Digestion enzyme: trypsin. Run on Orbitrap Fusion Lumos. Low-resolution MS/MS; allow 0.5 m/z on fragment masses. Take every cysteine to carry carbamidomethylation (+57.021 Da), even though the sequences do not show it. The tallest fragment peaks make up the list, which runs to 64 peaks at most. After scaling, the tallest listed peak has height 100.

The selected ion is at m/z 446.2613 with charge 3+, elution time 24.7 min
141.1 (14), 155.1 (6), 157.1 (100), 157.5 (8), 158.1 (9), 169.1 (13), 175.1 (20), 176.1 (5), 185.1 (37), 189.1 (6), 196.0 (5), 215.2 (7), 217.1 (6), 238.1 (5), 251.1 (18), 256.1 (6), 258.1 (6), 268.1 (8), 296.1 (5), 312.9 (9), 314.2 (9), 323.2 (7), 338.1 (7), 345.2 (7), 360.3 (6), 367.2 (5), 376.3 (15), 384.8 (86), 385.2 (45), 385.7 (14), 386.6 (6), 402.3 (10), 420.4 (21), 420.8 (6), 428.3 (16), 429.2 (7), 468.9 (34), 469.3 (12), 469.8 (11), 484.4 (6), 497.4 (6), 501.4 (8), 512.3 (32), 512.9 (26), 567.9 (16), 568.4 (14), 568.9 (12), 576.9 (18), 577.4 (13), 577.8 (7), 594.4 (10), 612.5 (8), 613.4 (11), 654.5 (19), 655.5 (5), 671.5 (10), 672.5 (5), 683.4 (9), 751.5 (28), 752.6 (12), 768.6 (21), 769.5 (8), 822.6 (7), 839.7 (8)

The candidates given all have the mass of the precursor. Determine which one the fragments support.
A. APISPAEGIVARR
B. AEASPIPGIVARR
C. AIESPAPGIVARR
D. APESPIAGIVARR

The answer is C, AIESPAPGIVARR.

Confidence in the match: almost certain, 99%
Matched peaks:
a2 or y1-H2O	157.1
y1	175.1
b2	185.1
b3-H2O	296.1
b3	314.2
y7^2+	384.8
y3	402.3
y8^2+	420.4
y9^2+	468.9
y4-NH3	484.4
y4	501.4
y10^2+	512.3
y11^2+	576.9
y6	671.5
y6 isotope	672.5
y7	768.6
y7 isotope	769.5
y8	839.7